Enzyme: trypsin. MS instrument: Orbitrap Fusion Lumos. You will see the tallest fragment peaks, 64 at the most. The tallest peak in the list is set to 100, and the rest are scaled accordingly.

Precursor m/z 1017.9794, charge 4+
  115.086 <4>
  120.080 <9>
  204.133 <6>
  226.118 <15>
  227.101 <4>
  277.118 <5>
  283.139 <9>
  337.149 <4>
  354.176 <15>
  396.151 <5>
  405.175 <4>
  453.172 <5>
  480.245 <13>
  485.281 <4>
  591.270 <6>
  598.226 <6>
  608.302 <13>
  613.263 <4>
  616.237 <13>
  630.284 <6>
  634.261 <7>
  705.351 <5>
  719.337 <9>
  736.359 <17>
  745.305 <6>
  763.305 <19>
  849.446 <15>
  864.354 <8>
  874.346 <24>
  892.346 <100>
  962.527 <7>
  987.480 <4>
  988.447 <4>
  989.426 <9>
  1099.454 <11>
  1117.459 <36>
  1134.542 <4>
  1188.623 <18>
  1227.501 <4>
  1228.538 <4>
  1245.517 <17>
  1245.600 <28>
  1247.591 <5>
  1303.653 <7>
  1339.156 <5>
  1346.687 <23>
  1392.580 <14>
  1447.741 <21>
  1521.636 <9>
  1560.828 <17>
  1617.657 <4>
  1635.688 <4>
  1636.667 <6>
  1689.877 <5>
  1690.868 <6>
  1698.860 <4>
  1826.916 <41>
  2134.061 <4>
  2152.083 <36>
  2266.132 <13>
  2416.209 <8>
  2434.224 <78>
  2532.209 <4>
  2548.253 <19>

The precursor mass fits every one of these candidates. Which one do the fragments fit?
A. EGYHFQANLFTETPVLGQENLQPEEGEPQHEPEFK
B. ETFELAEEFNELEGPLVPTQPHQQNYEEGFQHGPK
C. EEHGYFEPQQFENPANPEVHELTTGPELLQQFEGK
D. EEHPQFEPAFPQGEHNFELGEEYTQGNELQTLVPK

Answer: C

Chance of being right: 99%
Peak identities:
| m/z | ion |
|---|---|
| 120.080 | immonium F |
| 204.133 | y2 |
| 226.118 | internal PQ |
| 227.101 | internal EP |
| 277.118 | internal FE |
| 283.139 | internal NPA |
| 354.176 | internal PQQ |
| 396.151 | b3 |
| 405.175 | internal QFE |
| 453.172 | b4 |
| 480.245 | y4 |
| 591.270 | y5-NH3 |
| 598.226 | b5-H2O |
| 608.302 | y5 |
| 616.237 | b5 |
| 630.284 | internal PQQFE |
| 705.351 | internal PEVHEL |
| 719.337 | y6-NH3 |
| 736.359 | y6 |
| 763.305 | b6 |
| 849.446 | y7 |
| 864.354 | a7 |
| 874.346 | b7-H2O |
| 892.346 | b7 |
| 962.527 | y8 |
| 1099.454 | b9-H2O |
| 1117.459 | b9 |
| 1188.623 | y10 |
| 1227.501 | b10-H2O |
| 1245.517 | b10 |
| 1339.156 | y24(2+) |
| 1346.687 | y12 |
| 1392.580 | b11 |
| 1447.741 | y13 |
| 1521.636 | b12 |
| 1560.828 | y14 |
| 1617.657 | b13-H2O |
| 1635.688 | b13 |
| 1689.877 | y15 |
| 1690.868 | y15 13C |
| 1826.916 | y16 |
| 2134.061 | y19-H2O |
| 2152.083 | y19 |
| 2266.132 | y20 |
| 2416.209 | y22-H2O |
| 2434.224 | y22 |
| 2548.253 | y23 |